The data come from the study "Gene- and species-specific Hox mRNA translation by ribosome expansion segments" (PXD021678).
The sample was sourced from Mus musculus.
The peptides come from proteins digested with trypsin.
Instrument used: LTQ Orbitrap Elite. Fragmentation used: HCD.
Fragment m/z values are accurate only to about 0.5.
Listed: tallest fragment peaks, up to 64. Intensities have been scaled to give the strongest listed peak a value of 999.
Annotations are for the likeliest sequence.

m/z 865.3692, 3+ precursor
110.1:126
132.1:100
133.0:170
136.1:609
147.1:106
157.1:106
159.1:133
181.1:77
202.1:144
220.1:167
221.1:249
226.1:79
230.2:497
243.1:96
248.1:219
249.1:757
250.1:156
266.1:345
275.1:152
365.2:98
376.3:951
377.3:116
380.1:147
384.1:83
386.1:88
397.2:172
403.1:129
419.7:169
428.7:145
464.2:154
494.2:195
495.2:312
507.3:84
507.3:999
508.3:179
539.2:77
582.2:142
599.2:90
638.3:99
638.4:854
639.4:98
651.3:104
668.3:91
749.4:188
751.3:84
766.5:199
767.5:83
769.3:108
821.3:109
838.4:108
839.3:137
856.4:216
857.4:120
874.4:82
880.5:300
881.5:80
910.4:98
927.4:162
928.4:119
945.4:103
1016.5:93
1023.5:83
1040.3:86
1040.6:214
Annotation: 376.3: y(1) +K[TMT6plex], 507.3: y(2) +M, 638.4: y(3) +M, 766.5: y(4) +Q, 880.5: y(5) +N, 1040.6: y(6) +C[Carbamidomethyl], 266.1: b(2) +QH, 397.2: b(3) +M, 599.2: b(5) +DS, 874.4: b(8) +STS, 945.4: b(9) +A, 1016.5: b(10) +A, 749.4: y(4)-NH3, 248.1: b(2)-H2O, 249.1: b(2)-NH3, 380.1: b(3)-NH3, 494.2: b(4)-H2O, 495.2: b(4)-NH3, 582.2: b(5)-NH3, 668.3: b(6)-H2O, 856.4: b(8)-H2O, 927.4: b(9)-H2O, 110.1: immonium H, 136.1: immonium Y, 377.3: y(1) 13C, 508.3: y(2) 13C, 767.5: y(4) 13C, 857.4: b(8)-H2O 13C, 881.5: y(5) 13C, 928.4: b(9)-H2O 13C
First choice: QHMDSSTSAASSSNYC[Carbamidomethyl]NQMMK[TMT6plex]
Assignment confidence: 0.99
Could also be: n/a
Mods: carbamidomethylation on C16 and a TMT 6/10/11-plex tag on K21
Molecular formula: C99[13C]4H165N30[15N]O39S4
Monoisotopic mass: 2593.0868 Da
Protein: Ribonuclease pancreatic (RNASE1, P61823)
Residues: 37-57
Precursor neutral mass: 2593.086 Da
Order not fixed by the main ion series: Q1-H2, D4-S5, S6-S8, S11-Y15